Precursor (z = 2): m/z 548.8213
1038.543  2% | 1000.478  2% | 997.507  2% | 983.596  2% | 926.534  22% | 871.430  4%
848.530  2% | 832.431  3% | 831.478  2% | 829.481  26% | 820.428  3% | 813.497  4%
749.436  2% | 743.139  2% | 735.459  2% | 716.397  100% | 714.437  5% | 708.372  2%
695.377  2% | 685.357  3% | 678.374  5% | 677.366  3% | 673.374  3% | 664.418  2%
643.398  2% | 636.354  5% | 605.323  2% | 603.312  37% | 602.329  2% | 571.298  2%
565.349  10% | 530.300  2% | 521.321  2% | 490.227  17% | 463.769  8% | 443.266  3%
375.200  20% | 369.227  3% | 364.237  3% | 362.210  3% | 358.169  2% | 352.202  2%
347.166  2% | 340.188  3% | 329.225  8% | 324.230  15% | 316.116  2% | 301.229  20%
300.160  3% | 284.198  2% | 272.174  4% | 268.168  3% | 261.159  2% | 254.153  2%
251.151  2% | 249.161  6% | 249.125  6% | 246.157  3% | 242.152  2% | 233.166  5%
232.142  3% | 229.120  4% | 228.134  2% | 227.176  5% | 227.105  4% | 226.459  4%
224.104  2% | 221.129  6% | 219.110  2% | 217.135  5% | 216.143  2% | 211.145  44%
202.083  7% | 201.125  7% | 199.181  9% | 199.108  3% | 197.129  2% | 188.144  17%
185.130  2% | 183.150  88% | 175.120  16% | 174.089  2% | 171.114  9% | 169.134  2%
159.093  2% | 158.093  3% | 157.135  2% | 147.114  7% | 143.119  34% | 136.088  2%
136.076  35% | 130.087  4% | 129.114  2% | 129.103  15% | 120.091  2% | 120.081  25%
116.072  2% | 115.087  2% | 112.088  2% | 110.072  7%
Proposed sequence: GIPILIDAER
Estimated confidence: 0.99
Elemental formula: C49H85N13O15
Monoisotopic mass: 1095.6288 Da
Share of listed intensity explained: 39%
Cleavages seen: 7 of 9
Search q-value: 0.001
Ion assignments: 716.40: y_6, 603.31: y_5, 143.12: a_2, 829.48: y_7, 926.53: y_8, 375.20: y_3, 490.23: y_4, 175.12: y_1, 324.23: int. IPI, 171.11: b_2, 463.77: y_8²⁺, 268.17: b_3, 158.09: y_1-NH3, 112.09: immonium R-NH3, 129.11: immonium R, 316.12: int. DAE

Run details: Digestion protease: trypsin. Ions fragmented via HCD.